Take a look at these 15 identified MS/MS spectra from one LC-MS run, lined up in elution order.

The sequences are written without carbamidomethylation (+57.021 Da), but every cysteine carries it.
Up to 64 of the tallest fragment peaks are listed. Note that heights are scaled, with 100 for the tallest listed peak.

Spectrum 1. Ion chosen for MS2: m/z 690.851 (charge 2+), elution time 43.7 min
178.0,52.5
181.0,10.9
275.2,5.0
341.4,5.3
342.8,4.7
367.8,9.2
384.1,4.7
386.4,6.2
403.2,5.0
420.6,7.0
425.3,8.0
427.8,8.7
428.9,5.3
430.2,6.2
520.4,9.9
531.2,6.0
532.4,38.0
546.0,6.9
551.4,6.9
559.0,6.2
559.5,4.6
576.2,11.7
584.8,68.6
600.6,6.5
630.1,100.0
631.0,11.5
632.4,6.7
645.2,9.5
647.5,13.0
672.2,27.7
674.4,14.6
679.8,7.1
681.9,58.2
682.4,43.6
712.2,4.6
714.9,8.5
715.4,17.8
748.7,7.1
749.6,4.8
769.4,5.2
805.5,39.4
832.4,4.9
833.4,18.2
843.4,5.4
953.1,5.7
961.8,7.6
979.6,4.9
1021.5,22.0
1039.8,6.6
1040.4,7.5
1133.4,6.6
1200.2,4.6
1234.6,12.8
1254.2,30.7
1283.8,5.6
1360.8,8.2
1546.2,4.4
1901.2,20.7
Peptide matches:
* LVESFGTDEQKK 99%
Bonds covered: 8 of 11 | Species: Desulfonema limicola
What each peak is: 275.2 (y2), 386.4 (y3-NH3), 520.4 (y9 2+), 532.4 (y4), 576.2 (b5), 584.8 (y10 2+), 647.5 (y5), 681.9 (precursor-H2O 2+), 748.7 (y6), 805.5 (y7), 832.4 (b8-NH3), 1021.5 (y9-H2O), 1039.8 (y9), 1234.6 (b11)

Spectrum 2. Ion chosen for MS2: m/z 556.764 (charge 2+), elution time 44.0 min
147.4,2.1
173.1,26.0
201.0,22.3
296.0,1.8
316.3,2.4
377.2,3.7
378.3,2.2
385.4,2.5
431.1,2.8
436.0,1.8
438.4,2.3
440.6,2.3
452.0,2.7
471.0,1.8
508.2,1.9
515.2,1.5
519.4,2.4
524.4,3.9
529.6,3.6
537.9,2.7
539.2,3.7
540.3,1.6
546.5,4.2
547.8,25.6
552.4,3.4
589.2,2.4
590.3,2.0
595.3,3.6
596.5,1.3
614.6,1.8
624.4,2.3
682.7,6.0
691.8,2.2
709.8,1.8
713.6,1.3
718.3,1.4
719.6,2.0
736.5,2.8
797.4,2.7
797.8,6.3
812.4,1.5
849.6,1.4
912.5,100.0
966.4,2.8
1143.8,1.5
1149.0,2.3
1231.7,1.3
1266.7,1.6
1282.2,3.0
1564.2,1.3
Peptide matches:
* TVDDSAFTEK 99%
Bonds covered: 7 of 9 | Species: Desulfonema limicola
What each peak is: 173.1 (a2), 201.0 (b2), 316.3 (b3), 377.2 (y3), 431.1 (b4), 524.4 (y4), 547.8 (precursor-H2O 2+), 589.2 (b6), 595.3 (y5), 736.5 (b7), 797.4 (y7), 912.5 (y8), 966.4 (b9)

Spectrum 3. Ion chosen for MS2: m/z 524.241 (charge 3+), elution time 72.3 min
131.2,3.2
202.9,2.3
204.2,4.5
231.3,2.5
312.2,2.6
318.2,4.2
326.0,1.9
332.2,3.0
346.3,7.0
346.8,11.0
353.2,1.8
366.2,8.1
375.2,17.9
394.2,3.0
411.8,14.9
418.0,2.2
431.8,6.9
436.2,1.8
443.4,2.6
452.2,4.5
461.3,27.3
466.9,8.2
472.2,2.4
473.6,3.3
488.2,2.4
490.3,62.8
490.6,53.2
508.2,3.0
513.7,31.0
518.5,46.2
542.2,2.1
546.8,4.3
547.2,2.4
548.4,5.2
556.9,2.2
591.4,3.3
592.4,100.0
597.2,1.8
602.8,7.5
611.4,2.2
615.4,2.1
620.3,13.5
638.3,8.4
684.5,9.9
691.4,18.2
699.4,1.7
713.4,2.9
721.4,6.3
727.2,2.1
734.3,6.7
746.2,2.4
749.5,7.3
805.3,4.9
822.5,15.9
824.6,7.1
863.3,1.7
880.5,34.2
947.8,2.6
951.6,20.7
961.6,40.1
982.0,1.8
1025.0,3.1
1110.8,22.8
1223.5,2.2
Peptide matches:
* DDHPGVQMVMEQGK 99%
Bonds covered: 6 of 13 | Species: Desulfonema limicola
What each peak is: 204.2 (y2), 332.2 (y3), 346.3 (y6 2+), 366.2 (b7-H2O 2+), 375.2 (b7 2+), 411.8 (y7 2+), 443.4 (y4-H2O), 461.3 (y4), 466.9 (y8-H2O 2+), 490.3 (b9 2+), 518.5 (precursor-H2O 3+), 592.4 (y5), 611.4 (b11-H2O 2+), 620.3 (b11 2+), 684.5 (b12 2+), 691.4 (y6), 749.5 (b7), 822.5 (y7), 880.5 (b8), 951.6 (a9), 961.6 (b9-H2O), 1110.8 (b10)

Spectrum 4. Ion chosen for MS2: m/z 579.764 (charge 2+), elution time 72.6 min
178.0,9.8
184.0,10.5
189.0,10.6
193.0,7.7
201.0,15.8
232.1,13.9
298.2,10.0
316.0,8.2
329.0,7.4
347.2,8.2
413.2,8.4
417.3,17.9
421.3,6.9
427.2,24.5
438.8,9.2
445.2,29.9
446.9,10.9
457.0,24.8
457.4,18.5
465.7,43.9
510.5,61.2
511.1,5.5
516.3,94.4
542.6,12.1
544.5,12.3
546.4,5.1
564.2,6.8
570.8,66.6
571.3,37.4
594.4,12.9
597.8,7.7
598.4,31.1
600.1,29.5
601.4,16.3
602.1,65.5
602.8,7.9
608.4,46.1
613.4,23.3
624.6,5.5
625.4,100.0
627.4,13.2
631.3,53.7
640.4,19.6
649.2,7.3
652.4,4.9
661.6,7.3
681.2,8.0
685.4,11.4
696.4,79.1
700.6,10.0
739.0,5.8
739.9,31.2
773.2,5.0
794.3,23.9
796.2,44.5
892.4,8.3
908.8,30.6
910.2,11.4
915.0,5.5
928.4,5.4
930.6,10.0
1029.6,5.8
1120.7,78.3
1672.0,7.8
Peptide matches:
* EVSFADYDGR 99%
Bonds covered: 8 of 9 | Species: Desulfonema limicola
What each peak is: 201.0 (a2), 232.1 (y2), 298.2 (b3-H2O), 316.0 (b3), 347.2 (y3), 445.2 (b4-H2O), 457.0 (y8-H2O 2+), 465.7 (y8 2+), 510.5 (y4), 516.3 (b5-H2O), 570.8 (precursor-H2O 2+), 625.4 (y5), 631.3 (b6-H2O), 649.2 (b6), 696.4 (y6), 794.3 (b7-H2O), 930.6 (y8), 1029.6 (y9)

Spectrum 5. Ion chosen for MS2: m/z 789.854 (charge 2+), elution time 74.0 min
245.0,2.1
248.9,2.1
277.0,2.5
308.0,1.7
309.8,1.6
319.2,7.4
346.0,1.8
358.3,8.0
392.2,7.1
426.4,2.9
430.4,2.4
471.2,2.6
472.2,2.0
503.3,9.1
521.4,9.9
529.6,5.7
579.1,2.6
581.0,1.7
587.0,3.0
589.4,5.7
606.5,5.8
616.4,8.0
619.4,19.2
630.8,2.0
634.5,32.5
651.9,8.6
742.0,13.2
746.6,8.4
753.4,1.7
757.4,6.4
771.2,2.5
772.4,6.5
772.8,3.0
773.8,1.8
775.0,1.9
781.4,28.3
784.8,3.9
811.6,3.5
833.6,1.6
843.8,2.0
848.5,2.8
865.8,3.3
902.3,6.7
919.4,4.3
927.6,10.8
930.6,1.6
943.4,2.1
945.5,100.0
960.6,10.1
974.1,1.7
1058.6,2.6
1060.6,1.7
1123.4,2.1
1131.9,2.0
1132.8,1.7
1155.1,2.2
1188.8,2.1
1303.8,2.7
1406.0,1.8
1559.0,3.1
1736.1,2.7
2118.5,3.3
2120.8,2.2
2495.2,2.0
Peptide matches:
* YLDELPTQGNESGR 99%
Bonds covered: 7 of 13 | Species: Desulfonema limicola
What each peak is: 319.2 (y3), 392.2 (b3), 430.4 (y4-H2O), 503.3 (b4-H2O), 521.4 (b4), 606.5 (a5), 616.4 (b5-H2O), 619.4 (y6), 634.5 (b5), 651.9 (y12 2+), 848.5 (y8), 927.6 (y9-H2O), 943.4 (b8-NH3), 945.5 (y9), 960.6 (b8), 1058.6 (y10)

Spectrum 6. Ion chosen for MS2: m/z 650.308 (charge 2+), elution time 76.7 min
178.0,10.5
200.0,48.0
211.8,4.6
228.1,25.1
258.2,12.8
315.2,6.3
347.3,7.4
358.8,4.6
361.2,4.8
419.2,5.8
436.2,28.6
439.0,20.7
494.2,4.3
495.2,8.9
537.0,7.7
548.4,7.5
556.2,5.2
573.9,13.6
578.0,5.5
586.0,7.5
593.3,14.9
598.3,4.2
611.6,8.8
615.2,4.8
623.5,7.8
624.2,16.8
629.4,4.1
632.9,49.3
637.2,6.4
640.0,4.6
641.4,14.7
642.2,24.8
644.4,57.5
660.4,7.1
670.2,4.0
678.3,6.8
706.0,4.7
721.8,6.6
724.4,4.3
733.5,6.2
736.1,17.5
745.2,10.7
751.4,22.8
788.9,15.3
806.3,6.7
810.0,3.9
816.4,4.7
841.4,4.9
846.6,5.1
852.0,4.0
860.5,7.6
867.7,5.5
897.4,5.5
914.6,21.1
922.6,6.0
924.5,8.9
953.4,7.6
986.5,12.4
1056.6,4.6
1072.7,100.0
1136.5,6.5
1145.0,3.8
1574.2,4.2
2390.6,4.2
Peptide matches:
* NISAYQEFAEK 99%
Bonds covered: 7 of 10 | Species: Desulfonema limicola
What each peak is: 228.1 (b2), 258.2 (y2-H2O), 315.2 (b3), 347.3 (y3), 537.0 (y9 2+), 593.3 (y10 2+), 623.5 (y5), 641.4 (precursor-H2O 2+), 660.4 (b6-NH3), 733.5 (y6-H2O), 751.4 (y6), 914.6 (y7), 953.4 (b8), 1072.7 (y9), 1136.5 (b10-NH3)

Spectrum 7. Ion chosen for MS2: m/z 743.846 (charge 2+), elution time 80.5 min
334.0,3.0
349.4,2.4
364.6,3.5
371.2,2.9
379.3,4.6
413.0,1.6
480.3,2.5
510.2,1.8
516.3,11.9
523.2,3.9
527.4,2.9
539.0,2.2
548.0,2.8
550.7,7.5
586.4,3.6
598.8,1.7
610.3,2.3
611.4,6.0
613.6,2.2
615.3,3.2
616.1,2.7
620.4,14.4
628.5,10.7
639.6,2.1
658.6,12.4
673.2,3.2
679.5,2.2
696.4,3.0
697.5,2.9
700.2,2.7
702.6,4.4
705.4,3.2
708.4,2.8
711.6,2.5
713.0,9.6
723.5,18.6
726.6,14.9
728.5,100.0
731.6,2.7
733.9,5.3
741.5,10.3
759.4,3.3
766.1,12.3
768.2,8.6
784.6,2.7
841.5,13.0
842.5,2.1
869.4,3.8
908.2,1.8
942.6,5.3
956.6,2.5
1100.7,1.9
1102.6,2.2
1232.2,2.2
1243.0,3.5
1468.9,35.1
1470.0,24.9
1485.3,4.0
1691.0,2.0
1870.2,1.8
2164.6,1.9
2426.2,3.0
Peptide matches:
* GLSEGTTIPDHFGR 99%
Bonds covered: 7 of 13 | Species: Desulfonema limicola
What each peak is: 379.3 (y3), 516.3 (y4), 527.4 (b6-H2O), 615.3 (y11 2+), 628.5 (b7-H2O or b12 2+), 728.5 (y6), 741.5 (b8-H2O), 759.4 (b8), 841.5 (y7), 842.5 (y7 M+1), 942.6 (y8), 1100.7 (y10)

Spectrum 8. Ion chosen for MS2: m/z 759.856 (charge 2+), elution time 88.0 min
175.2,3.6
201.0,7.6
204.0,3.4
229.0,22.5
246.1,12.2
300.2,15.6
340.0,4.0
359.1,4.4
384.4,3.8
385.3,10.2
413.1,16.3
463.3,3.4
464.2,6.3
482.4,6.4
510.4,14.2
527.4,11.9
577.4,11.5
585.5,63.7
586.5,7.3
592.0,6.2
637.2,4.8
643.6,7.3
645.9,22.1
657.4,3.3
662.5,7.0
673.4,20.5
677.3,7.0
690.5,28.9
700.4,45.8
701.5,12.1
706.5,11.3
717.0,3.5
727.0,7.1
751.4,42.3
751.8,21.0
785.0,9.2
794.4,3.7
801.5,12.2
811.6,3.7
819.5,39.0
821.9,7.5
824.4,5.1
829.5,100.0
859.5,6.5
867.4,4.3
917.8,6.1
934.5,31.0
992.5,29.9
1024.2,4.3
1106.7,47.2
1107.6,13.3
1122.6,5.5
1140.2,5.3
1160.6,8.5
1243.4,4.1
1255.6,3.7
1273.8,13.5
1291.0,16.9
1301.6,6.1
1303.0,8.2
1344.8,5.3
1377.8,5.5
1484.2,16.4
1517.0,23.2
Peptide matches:
* VEAINYEDPEIAR 99%
Bonds covered: 10 of 12 | Species: Desulfonema limicola
What each peak is: 175.2 (y1), 229.0 (b2), 246.1 (y2), 300.2 (b3), 385.3 (a4), 413.1 (b4), 510.4 (b5-NH3), 527.4 (b5), 585.5 (y5), 586.5 (y5 M+1), 645.9 (y11 2+), 662.5 (a6), 673.4 (b6-NH3), 690.5 (b6), 700.4 (y6), 701.5 (y6 M+1), 751.8 (precursor-NH3 2+), 801.5 (b7-H2O), 811.6 (y7-H2O), 819.5 (b7), 829.5 (y7), 934.5 (b8), 992.5 (y8), 1106.7 (y9), 1107.6 (y9 M+1), 1160.6 (b10), 1255.6 (b11-H2O), 1273.8 (b11), 1291.0 (y11), 1344.8 (b12)

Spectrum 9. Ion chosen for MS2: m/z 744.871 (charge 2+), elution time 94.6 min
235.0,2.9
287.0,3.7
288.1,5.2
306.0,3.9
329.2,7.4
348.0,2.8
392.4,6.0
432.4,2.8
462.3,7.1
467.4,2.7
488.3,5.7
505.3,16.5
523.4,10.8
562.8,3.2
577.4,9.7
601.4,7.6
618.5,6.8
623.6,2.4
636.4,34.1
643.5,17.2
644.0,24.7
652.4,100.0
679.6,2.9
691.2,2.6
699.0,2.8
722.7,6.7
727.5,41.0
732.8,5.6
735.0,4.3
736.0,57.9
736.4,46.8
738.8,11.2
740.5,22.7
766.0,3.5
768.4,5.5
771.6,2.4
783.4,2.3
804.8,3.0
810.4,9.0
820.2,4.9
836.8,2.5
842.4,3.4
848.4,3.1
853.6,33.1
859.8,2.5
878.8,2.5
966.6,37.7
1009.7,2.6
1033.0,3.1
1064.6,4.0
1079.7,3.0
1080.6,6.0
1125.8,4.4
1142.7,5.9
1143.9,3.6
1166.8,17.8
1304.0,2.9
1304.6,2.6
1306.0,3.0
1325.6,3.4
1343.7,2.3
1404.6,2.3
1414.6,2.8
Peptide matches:
* GQHSLIIYDDLSK 99%
Bonds covered: 9 of 12 | Species: Desulfonema limicola
What each peak is: 392.4 (b4-H2O), 462.3 (y4), 505.3 (b5-H2O), 523.4 (b5), 577.4 (y5), 618.5 (b6-H2O), 636.4 (b6), 643.5 (y11-H2O 2+), 652.4 (y11 2+), 736.0 (precursor-H2O 2+), 740.5 (y6), 853.6 (y7), 966.6 (y8), 1009.7 (b9-H2O), 1079.7 (y9), 1142.7 (b10), 1143.9 (b10 M+1), 1166.8 (y10)

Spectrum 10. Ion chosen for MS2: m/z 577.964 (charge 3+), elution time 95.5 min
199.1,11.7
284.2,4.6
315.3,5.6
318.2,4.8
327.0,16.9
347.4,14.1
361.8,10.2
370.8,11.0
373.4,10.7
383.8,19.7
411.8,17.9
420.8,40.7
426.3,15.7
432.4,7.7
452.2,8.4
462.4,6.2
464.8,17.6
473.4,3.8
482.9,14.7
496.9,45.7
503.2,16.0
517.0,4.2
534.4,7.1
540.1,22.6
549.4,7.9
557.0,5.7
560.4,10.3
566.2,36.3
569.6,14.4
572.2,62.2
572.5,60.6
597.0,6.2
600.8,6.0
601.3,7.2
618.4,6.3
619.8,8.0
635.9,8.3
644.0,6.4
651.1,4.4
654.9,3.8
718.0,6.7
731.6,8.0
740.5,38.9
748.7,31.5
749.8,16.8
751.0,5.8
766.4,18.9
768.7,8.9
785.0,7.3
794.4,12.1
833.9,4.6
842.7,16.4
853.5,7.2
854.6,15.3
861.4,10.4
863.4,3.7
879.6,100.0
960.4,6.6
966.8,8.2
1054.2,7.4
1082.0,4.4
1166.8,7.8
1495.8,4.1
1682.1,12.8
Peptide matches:
* DKGQHSLIIYDDLSK 99%
Bonds covered: 7 of 14 | Species: Desulfonema limicola
What each peak is: 327.0 (b6 2+), 347.4 (y3), 370.8 (y6 2+), 383.8 (b7 2+), 462.4 (y4), 496.9 (b9 2+), 549.4 (b5-NH3), 560.4 (y5-NH3), 566.2 (b5), 569.6 (b10-H2O 2+), 572.2 (precursor-H2O 3+), 635.9 (b11 2+), 740.5 (y6), 766.4 (b7), 853.5 (y7), 879.6 (b8), 1166.8 (y10)

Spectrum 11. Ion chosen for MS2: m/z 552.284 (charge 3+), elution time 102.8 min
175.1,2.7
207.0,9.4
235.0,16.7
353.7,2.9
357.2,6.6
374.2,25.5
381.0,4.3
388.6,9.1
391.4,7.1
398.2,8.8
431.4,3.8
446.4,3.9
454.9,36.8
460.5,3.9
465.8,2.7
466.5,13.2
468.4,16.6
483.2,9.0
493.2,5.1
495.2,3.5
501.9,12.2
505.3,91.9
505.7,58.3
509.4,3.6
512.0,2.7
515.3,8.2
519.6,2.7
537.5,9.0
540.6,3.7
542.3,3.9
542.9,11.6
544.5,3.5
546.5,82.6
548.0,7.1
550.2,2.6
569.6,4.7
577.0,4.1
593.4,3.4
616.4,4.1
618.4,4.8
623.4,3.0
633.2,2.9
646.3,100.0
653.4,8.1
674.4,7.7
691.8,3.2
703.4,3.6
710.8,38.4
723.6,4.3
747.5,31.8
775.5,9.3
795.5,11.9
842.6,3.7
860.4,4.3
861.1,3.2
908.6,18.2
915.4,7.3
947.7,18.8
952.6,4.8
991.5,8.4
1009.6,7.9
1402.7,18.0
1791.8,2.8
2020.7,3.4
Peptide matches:
* YAPYGTAAITPTCLR 99%
Bonds covered: 8 of 14 | Species: Desulfonema limicola
What each peak is: 175.1 (y1), 207.0 (a2), 235.0 (b2), 353.7 (b7-H2O 2+), 374.2 (y6 2+), 398.2 (b8 2+), 454.9 (b9 2+), 466.5 (y8 2+), 495.2 (b4), 501.9 (y9 2+), 505.3 (b10 2+), 546.5 (precursor-H2O 3+), 646.3 (y5), 653.4 (b6), 710.8 (y13 2+), 747.5 (y6), 795.5 (b8), 842.6 (y7-H2O), 860.4 (y7), 908.6 (b9), 991.5 (b10-H2O), 1009.6 (b10), 1402.7 (y13-H2O)

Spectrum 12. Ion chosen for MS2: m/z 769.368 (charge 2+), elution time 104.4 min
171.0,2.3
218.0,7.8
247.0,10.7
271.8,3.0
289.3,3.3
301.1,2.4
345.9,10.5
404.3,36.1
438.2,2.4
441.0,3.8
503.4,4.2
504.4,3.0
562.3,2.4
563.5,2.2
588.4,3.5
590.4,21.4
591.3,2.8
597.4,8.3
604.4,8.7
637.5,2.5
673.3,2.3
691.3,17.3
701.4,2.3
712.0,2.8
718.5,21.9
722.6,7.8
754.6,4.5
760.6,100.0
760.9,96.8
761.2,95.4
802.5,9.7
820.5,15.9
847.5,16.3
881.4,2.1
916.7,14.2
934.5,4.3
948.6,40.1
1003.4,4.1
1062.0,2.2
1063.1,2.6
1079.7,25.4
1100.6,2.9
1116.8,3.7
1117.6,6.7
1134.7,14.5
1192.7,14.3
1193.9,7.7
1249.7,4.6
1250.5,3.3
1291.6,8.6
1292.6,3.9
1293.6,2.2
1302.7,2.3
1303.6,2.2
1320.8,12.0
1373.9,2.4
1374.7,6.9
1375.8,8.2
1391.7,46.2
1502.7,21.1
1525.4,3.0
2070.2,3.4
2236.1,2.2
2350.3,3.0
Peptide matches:
* DMVLMTENTVDAAK 99%
Bonds covered: 13 of 13 | Species: Desulfonema limicola
What each peak is: 247.0 (b2), 289.3 (y3), 404.3 (y4), 503.4 (y5), 562.3 (a5), 590.4 (b5), 591.3 (b5 M+1), 604.4 (y6), 637.5 (y12-H2O 2+), 673.3 (b6-H2O), 691.3 (b6), 701.4 (y7-NH3), 712.0 (y13 2+), 718.5 (y7), 760.6 (precursor-H2O 2+), 802.5 (b7-H2O), 820.5 (b7), 847.5 (y8), 934.5 (b8), 948.6 (y9), 1079.7 (y10), 1117.6 (b10-NH3), 1134.7 (b10), 1192.7 (y11), 1249.7 (b11), 1250.5 (b11 M+1), 1291.6 (y12), 1292.6 (y12 M+1), 1302.7 (b12-H2O), 1320.8 (b12), 1374.7 (b13-NH3), 1391.7 (b13)

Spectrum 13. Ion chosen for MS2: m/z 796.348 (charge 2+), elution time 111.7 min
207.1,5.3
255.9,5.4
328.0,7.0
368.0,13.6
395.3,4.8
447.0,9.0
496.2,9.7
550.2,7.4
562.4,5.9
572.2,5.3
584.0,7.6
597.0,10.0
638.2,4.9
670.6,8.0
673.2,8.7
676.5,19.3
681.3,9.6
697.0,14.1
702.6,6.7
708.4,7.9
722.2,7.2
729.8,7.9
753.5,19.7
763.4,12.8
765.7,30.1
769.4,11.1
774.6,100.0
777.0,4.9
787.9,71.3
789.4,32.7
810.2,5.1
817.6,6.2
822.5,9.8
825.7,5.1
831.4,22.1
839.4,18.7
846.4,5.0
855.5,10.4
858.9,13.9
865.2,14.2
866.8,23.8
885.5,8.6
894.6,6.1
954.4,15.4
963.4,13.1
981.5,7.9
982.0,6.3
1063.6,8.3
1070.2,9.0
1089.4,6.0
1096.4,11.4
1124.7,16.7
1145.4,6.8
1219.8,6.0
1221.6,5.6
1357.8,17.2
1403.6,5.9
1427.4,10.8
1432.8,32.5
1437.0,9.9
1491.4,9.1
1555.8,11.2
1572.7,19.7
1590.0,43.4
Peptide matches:
* AYNFDDIDQDTFK 99%
Bonds covered: 6 of 12 | Species: Desulfonema limicola
What each peak is: 207.1 (a2), 395.3 (y3), 496.2 (b4), 638.2 (y5), 670.6 (y11-H2O 2+), 708.4 (b6-H2O), 753.5 (y6), 822.5 (b7-NH3), 839.4 (b7), 954.4 (b8), 963.4 (y8-H2O), 981.5 (y8), 1096.4 (y9), 1357.8 (y11)

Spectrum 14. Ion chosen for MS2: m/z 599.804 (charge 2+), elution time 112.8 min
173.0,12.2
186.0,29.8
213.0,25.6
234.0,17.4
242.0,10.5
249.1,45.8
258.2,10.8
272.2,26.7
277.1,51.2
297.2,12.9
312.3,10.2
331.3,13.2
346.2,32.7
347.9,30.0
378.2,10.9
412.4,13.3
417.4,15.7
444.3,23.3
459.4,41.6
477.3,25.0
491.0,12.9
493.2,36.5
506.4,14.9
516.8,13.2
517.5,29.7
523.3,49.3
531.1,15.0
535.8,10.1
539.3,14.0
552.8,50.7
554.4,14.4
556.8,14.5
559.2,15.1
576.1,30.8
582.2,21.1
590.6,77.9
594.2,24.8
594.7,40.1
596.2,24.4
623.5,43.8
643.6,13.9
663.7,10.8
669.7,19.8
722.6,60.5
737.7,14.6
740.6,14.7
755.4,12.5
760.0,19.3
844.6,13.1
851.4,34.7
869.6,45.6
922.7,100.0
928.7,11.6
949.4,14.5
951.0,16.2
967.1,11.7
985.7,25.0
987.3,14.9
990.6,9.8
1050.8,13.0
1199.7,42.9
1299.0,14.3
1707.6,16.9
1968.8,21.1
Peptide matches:
* FEAEVYILSK 95%
Bonds covered: 5 of 9
What each peak is: 234.0 (y2), 249.1 (a2), 277.1 (b2), 312.3 (y5 2+), 417.4 (y7-H2O 2+), 477.3 (b4), 517.5 (y9-H2O 2+), 576.1 (b5), 590.6 (precursor-H2O 2+), 623.5 (y5), 722.6 (y6), 851.4 (y7), 922.7 (y8)

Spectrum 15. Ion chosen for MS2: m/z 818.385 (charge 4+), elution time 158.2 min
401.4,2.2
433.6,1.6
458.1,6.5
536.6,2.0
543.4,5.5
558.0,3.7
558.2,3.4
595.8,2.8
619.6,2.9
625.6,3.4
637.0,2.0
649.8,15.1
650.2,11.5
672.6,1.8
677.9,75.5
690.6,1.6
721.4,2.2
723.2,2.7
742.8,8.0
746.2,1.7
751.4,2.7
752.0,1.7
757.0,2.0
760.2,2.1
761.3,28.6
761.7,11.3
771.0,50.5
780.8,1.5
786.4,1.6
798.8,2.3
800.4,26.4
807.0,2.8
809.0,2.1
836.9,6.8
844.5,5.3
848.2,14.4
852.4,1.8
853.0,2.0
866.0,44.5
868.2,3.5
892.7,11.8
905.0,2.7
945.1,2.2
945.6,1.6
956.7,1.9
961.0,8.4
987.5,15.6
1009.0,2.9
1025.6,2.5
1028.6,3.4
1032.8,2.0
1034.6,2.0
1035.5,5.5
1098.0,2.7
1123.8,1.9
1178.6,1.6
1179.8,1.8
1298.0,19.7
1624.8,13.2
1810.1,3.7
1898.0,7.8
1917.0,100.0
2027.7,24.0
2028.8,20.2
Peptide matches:
* MVPLAAEHGSDFCALMWGPDGLPRDENER 99%
Bonds covered: 9 of 28 | Species: Desulfonema limicola
What each peak is: 458.1 (y7 2+), 543.4 (y9 2+), 558.0 (y14 3+), 595.8 (y15 3+), 677.9 (y12 2+), 760.2 (y19 3+), 771.0 (y13 2+), 800.4 (b15 2+ or y6-H2O), 848.2 (y22-NH3 3+ or y22-H2O 3+), 866.0 (b16 2+), 892.7 (y15 2+), 987.5 (b18 2+), 1028.6 (y8), 1917.0 (b17)

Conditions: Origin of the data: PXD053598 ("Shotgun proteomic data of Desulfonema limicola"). The specimen is from Desulfonema limicola str. Jadebusen. Sample details: strain: Jadebusen; material: cells; extract: whole-cell urea/thiourea lysate, tryptic in-solution digest (shotgun). Proteins were cut into peptides with trypsin. The instrument in this experiment was Bruker Daltonics amaZon series. Fragment m/z values are accurate only to about 0.5.